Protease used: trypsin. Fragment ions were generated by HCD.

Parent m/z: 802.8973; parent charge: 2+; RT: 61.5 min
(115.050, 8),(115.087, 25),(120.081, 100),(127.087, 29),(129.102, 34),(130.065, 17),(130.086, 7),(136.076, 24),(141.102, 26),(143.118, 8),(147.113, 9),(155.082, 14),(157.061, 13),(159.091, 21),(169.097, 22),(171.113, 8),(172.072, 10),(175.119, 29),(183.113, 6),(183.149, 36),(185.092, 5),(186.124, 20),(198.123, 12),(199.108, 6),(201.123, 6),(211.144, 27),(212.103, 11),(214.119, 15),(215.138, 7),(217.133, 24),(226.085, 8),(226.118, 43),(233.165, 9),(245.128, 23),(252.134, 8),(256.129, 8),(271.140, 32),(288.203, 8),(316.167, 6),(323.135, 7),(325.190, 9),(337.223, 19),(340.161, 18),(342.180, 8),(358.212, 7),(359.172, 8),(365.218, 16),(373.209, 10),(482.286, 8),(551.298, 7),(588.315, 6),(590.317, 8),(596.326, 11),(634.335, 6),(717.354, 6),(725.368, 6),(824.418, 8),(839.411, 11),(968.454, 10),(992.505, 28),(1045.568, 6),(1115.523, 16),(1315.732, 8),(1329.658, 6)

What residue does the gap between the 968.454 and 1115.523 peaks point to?
The separation is 147.069, consistent with phenylalanine (F) at residue mass 147.068.

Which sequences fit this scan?
1) FQTLFENENGHIR 99%

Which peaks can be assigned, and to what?
120.081 is Imm-F, 175.119 is y1, 288.203 is y2, 359.172 is b3-H2O, 482.286 is y4, 596.326 is y5, 725.368 is y6, 839.411 is y7, 968.454 is y8, 1115.523 is y9, 1329.658 is y11

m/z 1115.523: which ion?
m/z 1115.523 is labelled y9, which refers to the last 9 residues (FENENGHIR), charge 1+.